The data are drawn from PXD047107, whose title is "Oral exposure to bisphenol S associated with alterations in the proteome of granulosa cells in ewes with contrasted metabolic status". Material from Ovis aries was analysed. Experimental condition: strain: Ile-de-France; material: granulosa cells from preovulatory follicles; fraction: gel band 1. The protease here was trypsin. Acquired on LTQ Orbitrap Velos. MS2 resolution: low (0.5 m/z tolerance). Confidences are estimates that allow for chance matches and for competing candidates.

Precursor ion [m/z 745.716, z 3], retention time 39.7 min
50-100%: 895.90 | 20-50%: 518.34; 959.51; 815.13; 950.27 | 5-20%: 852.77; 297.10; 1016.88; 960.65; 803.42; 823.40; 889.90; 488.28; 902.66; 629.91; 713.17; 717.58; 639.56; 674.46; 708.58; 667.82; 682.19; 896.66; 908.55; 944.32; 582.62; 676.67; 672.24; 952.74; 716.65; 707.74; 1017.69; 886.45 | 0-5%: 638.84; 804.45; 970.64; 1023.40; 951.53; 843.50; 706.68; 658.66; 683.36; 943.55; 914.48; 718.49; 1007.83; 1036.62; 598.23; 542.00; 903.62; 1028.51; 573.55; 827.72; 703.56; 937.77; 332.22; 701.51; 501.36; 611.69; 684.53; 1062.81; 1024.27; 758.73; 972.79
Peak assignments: 332.22 [y3]; 674.46 [y6]; 803.42 [y7]; 959.51 [y9]; 598.23 [b6]; 823.40 [b8]; 638.84 [b13^2+]; 1016.88 [b20^2+]; 629.91 [b13-H2O^2+]; 889.90 [y18-NH3^2+ or y18-H2O^2+]; 804.45 [y7 isotope]; 960.65 [y9 isotope]
Interpretation: GREPGTPQPAATLGVEDQVQGK (99%)
Explained intensity: 20%; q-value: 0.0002; Observed mass: 2234.126 Da; Order not fixed by the main ion series: G1-T6, P7-Q8, P9-L13, G14-V15, D17-V19, G21-K22